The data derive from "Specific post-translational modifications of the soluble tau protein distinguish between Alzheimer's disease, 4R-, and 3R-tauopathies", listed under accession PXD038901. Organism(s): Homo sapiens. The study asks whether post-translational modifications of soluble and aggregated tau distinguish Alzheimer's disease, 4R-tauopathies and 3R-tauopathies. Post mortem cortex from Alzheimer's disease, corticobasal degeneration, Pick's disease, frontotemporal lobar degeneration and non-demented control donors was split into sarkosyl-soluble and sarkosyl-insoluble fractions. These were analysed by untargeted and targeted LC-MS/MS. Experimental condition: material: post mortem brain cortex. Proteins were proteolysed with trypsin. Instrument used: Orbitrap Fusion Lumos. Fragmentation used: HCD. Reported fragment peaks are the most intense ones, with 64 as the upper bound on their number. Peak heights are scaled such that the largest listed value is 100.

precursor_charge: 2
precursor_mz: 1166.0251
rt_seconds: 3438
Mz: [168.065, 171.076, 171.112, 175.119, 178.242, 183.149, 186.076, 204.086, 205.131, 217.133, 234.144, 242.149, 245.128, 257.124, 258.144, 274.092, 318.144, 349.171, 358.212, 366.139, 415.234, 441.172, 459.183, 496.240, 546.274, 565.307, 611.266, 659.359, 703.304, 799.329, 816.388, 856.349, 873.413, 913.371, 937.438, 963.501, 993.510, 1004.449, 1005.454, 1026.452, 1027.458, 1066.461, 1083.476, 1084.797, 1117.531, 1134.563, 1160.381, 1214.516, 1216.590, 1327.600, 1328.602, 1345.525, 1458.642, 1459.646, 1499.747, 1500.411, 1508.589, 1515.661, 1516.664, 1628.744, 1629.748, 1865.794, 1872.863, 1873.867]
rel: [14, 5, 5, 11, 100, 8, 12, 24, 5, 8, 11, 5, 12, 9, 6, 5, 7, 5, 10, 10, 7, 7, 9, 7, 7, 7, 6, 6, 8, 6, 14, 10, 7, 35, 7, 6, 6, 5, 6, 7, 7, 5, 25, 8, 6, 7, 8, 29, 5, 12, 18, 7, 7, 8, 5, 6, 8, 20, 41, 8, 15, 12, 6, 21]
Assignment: AGQSDPFLGMIMGLGGGMDFDSK (99%)
Elemental formula: C100H155N25O33S3; Matched intensity: 46%; From protein: NAD-dependent protein deacetylase sirtuin-2 (SIRT2, Q8IXJ6); Location: 290-312; Species: Homo sapiens
Marked peaks:
234.144  y2
349.171  y3
496.240  y4
611.266  y5
799.329  y7
856.349  y8
913.371  y9
1026.452  y10
1083.476  y11
1214.516  y12
1327.600  y13
1458.642  y14
1515.661  y15
1628.744  y16
1872.863  y18
257.124  b3
459.183  b5
703.304  b7
816.388  b8
873.413  b9
1004.449  b10
1117.531  b11
441.172  b5-H2O
358.212  internal PFL
415.234  internal PFLG
546.274  internal PFLGM
659.359  internal PFLGMI
1005.454  b10 iso1
1027.458  y10 iso1
1328.602  y13 iso1
1459.646  y14 iso1
1629.748  y16 iso1